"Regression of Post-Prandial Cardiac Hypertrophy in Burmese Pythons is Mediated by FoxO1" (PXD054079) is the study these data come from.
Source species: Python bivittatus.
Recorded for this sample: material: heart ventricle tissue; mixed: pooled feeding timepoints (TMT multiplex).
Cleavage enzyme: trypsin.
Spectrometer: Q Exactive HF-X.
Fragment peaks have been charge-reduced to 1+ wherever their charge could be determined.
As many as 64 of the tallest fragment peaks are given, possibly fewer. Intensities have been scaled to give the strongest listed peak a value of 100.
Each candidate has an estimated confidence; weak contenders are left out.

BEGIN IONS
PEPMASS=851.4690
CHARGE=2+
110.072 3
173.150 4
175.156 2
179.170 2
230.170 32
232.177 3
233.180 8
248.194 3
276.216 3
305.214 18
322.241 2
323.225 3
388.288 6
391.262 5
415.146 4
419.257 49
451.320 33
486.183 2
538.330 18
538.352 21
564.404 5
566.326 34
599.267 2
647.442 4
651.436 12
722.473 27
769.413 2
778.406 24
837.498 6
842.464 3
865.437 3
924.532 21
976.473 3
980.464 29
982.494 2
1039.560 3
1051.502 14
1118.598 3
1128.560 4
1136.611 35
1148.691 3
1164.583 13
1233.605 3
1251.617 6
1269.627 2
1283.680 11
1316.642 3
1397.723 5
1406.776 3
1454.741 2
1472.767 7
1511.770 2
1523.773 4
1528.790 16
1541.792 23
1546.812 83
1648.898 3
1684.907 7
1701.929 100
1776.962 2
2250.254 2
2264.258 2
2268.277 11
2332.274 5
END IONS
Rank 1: (tmtpro)-NFPDSDALSK(tmtpro)
Posterior probability: 99%
Mods: a TMTpro tag on the N-terminus and a TMTpro tag on K10 | Calculated mass: 1700.9230 Da | Mass error: +0.2 ppm | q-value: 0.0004 | Protein match: Uncharacterized protein LOC103050722 (LOC103050722, A0A9F5IJD5) | Residues: 241-250 | Measured neutral mass: 1700.923 Da
Labelled peaks: {"1701.929": "precursor", "419.257": "b1", "1136.611": "y8", "566.326": "b2", "451.320": "y1", "980.464": "b6", "722.473": "y4", "778.406": "b4", "538.352": "y2", "924.532": "y6", "305.214": "cleaved tag", "538.330": "a2", "1051.502": "b7", "1164.583": "b8", "651.436": "y3", "1283.680": "y9", "1251.617": "b9", "837.498": "y5", "391.262": "a1", "415.146": "internal PDSD", "842.464": "precursor-H2O 2+", "865.437": "b5", "1118.598": "y8-H2O", "1233.605": "b9-H2O", "1039.560": "y7", "486.183": "internal PDSDA", "599.267": "internal PDSDAL"}